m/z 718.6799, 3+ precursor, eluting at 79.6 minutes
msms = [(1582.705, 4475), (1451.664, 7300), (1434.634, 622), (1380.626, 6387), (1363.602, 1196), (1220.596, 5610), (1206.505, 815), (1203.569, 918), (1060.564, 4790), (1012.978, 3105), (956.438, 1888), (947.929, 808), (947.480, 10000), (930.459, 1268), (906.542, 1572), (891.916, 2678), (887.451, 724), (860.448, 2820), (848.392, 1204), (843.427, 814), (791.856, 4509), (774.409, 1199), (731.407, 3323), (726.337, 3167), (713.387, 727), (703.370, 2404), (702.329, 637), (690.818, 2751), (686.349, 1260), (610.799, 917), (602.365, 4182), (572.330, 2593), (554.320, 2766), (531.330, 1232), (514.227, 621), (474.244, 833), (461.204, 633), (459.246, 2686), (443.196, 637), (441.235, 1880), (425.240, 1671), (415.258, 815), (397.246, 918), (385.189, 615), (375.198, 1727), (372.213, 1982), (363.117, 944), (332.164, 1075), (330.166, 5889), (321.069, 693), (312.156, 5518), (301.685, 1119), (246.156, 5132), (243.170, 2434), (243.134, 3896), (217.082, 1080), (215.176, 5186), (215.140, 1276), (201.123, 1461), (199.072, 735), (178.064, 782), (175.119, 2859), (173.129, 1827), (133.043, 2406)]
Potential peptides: {"(me2)-TLESIMAC(cam)C(cam)LSEEAK(me2)EAR": "90%"}
Source protein: Guanine nucleotide-binding protein G(q) subunit alpha (Gnaq, P21279) | Residues: 2-19
Fragment matches:
C(cam) immonium 133.043
SI-CO internal 173.129
y1 175.119
ES-H2O internal 199.072
SI internal 201.123
LE-CO internal 215.140
a2 215.176
ES internal 217.082
LE internal 243.134
b2 243.170
y2 246.156
y5^2 301.685
LES-H2O internal 312.156
C(cam)C(cam) internal 321.069
LES internal 330.166
SIM internal 332.164
MAC(cam) internal 363.117
b3 372.213
y3 375.198
b4-H2O 441.235
b4 459.246
ESIM internal 461.204
y8^2 474.244
y4 531.330
b5-H2O 554.320
b5 572.330
y5 602.365
y10^2 610.799
y11^2 690.818
b6 703.370
y12^2 726.337
y6 731.407
b7 774.409
y13^2 791.856
y7-NH3 843.427
y14^2 848.392
y7 860.448
y15^2 891.916
y8-NH3 930.459
y8 947.480
y16-NH3^2 947.929
y16^2 956.438
y17^2 1012.978
y9 1060.564
y10-NH3 1203.569
y10 1220.596
y11-NH3 1363.602
y11 1380.626
y12-NH3 1434.634
y12 1451.664
y13 1582.705

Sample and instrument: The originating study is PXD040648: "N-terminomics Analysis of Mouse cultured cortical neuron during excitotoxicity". This one is from Mus musculus. Conditions of this sample: strain: C57BL/6; material: primary cortical neurons (embryonic, 7 days in vitro); medium: neurobasal medium with B27; extract: N-terminal peptide enrichment (TAILS); fraction: fraction 2. Digestion: trypsin. Instrument: LTQ Orbitrap (fragmentation by HCD).